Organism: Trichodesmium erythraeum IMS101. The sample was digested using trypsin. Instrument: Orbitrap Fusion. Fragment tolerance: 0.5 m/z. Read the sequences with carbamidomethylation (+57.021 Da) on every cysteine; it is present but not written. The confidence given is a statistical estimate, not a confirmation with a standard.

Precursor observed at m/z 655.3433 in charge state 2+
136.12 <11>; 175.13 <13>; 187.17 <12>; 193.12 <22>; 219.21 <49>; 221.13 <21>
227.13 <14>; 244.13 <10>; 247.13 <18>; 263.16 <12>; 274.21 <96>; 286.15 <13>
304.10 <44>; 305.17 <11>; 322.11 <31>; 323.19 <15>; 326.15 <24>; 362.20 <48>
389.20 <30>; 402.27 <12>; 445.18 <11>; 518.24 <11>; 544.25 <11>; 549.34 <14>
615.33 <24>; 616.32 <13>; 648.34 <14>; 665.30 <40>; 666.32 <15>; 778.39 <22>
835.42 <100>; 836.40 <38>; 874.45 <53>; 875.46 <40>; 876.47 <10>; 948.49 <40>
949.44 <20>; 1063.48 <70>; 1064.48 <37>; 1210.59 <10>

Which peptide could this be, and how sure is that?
{"VFDLGIFEDVR": 0.99}

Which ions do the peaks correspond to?
175.13 -> y1+ | 274.21 -> y2+ | 389.20 -> y3+ | 518.24 -> y4+ | 665.30 -> y5+ | 778.39 -> y6+ | 835.42 -> y7+ | 948.49 -> y8+ | 1063.48 -> y9+ | 1210.59 -> y10+ | 247.13 -> b2+ | 362.20 -> b3+ | 648.34 -> y5-NH3+ | 219.21 -> a2+ | 666.32 -> y5+ isotope | 836.40 -> y7+ isotope | 949.44 -> y8+ isotope | 1064.48 -> y9+ isotope

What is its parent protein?
Surface antigen (D15) (Tery_4653, Q10VV1), residues 612 to 622.

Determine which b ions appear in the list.
b2 and b3.